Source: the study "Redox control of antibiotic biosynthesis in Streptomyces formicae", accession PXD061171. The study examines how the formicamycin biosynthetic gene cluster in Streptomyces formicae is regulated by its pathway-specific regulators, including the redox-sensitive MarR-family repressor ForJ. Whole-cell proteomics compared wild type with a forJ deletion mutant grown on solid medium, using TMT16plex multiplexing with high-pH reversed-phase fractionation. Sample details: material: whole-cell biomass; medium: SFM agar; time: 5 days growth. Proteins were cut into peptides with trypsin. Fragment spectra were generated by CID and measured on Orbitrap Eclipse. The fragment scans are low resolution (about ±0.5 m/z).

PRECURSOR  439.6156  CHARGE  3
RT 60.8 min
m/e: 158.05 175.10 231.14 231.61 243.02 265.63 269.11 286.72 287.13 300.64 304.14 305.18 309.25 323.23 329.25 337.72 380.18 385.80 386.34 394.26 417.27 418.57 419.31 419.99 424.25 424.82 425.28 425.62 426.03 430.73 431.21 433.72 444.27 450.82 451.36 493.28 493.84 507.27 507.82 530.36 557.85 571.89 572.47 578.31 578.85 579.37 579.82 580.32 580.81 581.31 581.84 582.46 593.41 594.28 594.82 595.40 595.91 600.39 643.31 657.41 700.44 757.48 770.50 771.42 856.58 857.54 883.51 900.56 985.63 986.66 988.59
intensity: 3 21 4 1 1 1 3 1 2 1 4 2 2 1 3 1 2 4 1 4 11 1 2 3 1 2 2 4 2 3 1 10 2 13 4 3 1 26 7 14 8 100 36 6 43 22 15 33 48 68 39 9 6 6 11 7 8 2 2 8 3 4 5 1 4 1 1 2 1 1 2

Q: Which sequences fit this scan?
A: [TMTpro]-RVGGLLIER
Conf.: confident
Lower-ranked matches: none

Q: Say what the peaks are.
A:
158.05 → y1-NH3
175.10 → y1
231.14 → b1++
287.13 → y2-NH3
304.14 → y2
394.26 → b5++
417.27 → y3
433.72 → prec-H2O+++
450.82 → b6++
507.27 → b7++
530.36 → y4
571.89 → b8++
643.31 → y5
657.41 → b4-NH3
700.44 → y6
757.48 → y7
770.50 → b5-NH3
771.42 → b5-NH3 isotope
856.58 → y8
857.54 → y8 isotope

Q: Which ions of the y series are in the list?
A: y1, y2, y3, y4, y5, y6, y7 and y8.